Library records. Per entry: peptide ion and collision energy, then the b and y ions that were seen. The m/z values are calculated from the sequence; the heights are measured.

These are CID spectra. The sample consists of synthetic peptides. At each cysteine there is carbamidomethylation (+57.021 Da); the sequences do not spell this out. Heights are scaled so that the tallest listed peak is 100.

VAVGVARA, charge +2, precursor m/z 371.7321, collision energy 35
171.113 45 b2
246.156 3 y2
270.181 24 b3
286.679 48 y6^2
317.193 26 y3
322.198 3 y7^2
327.203 28 b4
416.262 14 y4
426.271 19 b5
473.283 77 y5
497.308 4 b6
572.352 100 y6
643.389 8 y7
653.409 1 b7

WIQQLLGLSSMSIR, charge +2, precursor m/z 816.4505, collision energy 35
288.203 2 y2
300.171 2 b2
375.235 10 y3
428.229 6 b3
506.276 9 y4
556.288 5 b4
593.308 28 y5
666.869 19 y12^2
669.372 26 b5
680.340 70 y6
723.411 2 y13^2
782.456 41 b6
793.424 21 y7
839.477 11 b7
850.445 100 y8
952.561 37 b8
963.529 55 y9
1039.594 17 b9
1076.613 15 y10
1126.625 2 b10
1204.672 17 y11
1257.666 4 b11
1332.730 12 y12
1344.698 2 b12
1457.782 2 b13

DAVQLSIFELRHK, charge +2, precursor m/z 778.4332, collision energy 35
284.172 16 y2
286.140 16 b3
414.198 13 b4
440.273 26 y3
515.296 6 y8^2
527.282 16 b5
553.357 39 y4
571.838 13 y9^2
614.314 19 b6
635.867 42 y10^2
636.851 16 b11^2
682.399 32 y5
685.401 19 y11^2
705.380 26 b12^2
720.920 71 y12^2
727.398 16 b7
829.468 68 y6
874.467 6 b8
942.552 48 y7
1003.509 10 b9
1029.584 100 y8
1116.594 6 b10
1142.668 35 y9
1270.727 16 y10
1272.695 48 b11
1409.754 10 b12

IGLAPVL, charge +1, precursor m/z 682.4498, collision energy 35
231.170 3 y2
284.197 2 b3
328.223 100 y3
355.234 8 b4
399.260 13 y4
452.287 4 b5
512.344 3 y5
551.355 43 b6
569.366 2 y6

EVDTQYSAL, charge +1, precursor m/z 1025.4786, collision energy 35
344.145 1 b3
445.193 2 b4
453.234 2 y4
573.251 15 b5
581.293 7 y5
682.341 5 y6
736.315 36 b6
797.368 3 y7
823.347 29 b7
894.384 100 b8

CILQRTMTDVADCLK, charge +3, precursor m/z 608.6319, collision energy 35
260.197 6 y2
274.122 13 b2
336.187 2 b5^2
353.184 2 y6^2
387.206 11 b3
420.228 12 y3
452.231 10 b7^2
461.221 8 y8^2
502.754 12 b8^2
515.265 6 b4
526.741 3 y9^2
535.254 14 y4
560.268 32 b9^2
577.265 4 y10^2
645.321 7 b11^2
655.316 13 y11^2
671.366 2 b5
702.834 4 b12^2
705.360 16 y6
719.345 20 y12^2
772.413 8 b6
775.887 100 y13^2
782.849 6 b13^2
820.387 16 y7
832.429 4 y14^2
839.391 5 b14^2
903.454 8 b7
921.435 28 y8
1004.502 2 b8
1052.475 3 y9
1119.529 2 b9

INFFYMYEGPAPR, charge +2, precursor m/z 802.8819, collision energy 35
228.134 2 b2
272.172 13 y2
343.209 2 y3
375.203 21 b3
440.262 32 y4
497.283 100 y5
522.271 11 b4
542.250 13 y9^2
615.784 1 y10^2
626.326 49 y6
685.334 18 b5
689.318 20 y11^2
746.340 8 y12^2
789.389 66 y7
816.375 11 b6
920.429 78 y8
979.438 17 b7
1083.493 97 y9
1108.481 39 b8
1165.502 18 b9
1230.561 42 y10
1262.555 1 b10
1333.592 19 b11
1377.630 29 y11
1430.645 1 b12

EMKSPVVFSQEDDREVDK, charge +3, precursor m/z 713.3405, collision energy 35
262.140 2 y2
323.680 7 y5^2
361.208 2 y3
381.193 7 y6^2
438.707 1 y7^2
567.257 1 y9^2
610.773 5 y10^2
646.352 2 y5
672.339 1 b6
684.307 11 y11^2
733.842 5 y12^2
761.379 2 y6
783.376 3 y13^2
831.902 100 y14^2
875.418 56 y15^2
876.406 10 y7
939.466 11 y16^2
996.454 7 b17^2
1005.448 2 y8

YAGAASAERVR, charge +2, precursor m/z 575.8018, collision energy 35
175.119 27 y1
235.108 39 b2
274.187 34 y2
292.129 54 b3
315.688 6 y5^2
359.204 14 y6^2
363.166 19 b4
394.722 26 y7^2
430.288 100 y3
434.203 11 b5
439.212 1 b9^2
458.752 89 y9^2
488.746 4 b10^2
494.270 43 y10^2
521.235 7 b6
559.331 24 y4
592.273 2 b7
630.368 23 y5
717.400 40 y6
721.315 14 b8
788.437 32 y7
859.474 7 y8
877.416 44 b9
916.496 26 y9
976.485 69 b10
987.533 3 y10